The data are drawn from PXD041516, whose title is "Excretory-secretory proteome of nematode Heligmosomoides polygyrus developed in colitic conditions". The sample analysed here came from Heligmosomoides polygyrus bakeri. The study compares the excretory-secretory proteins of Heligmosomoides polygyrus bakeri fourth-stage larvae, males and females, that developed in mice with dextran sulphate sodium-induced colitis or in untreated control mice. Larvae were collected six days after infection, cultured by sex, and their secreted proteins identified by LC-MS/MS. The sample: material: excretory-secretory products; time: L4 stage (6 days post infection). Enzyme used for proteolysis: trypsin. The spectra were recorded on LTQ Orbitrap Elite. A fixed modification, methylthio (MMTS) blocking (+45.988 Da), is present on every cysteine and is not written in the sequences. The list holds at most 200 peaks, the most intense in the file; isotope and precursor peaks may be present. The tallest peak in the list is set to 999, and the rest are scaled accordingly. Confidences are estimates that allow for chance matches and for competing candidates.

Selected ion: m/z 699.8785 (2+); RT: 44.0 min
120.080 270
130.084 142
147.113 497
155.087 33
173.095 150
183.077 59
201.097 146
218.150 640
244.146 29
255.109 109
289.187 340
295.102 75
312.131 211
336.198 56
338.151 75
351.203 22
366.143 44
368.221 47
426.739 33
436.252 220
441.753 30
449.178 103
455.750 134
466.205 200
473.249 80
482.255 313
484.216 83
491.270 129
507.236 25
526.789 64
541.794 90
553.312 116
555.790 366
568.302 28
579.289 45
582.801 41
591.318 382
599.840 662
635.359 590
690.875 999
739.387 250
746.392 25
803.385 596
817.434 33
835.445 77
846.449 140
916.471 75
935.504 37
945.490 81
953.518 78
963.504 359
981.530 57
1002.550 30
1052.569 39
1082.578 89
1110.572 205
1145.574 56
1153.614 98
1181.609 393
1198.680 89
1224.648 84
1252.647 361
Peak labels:
- y1 +K, 147.113
- y2 +A, 218.150
- y3 +A, 289.187
- y4 +F, 436.252
- y6 +AQ, 635.359
- y8 +PN, 846.449
- y9 +R, 1002.550
- y11 +PV, 1198.680
- y11^2+, 599.840
- b5, 553.312
- b8 +PNA, 835.445
- b9 +Q, 963.504
- b9^2+, 482.255
- b10 +F, 1110.572
- b10^2+, 555.790
- b11 +A, 1181.609
- b12 +A, 1252.647
- y1-NH3, 130.084
- b2-H2O, 183.077
- b7-H2O, 746.392
- b8-H2O, 817.434
- b9-H2O, 945.490
- b9-H2O^2+, 473.249
- b11-NH3^2+, 582.801
- a2, 173.095
- a9, 935.504
- a10, 1082.578
- a11, 1153.614
- a12, 1224.648
- precursor-H2O^2+, 690.875
- immonium F, 120.080
Peptide matches: {"EAPVRPNAQFAAK": "near certain, 99%"}
Elemental formula: C62H99N19O18 | Calculated mass: 1397.7415 Da | Mass error: +0.6 ppm | Order taken from the database: E1-A2, P3-V4, P6-N7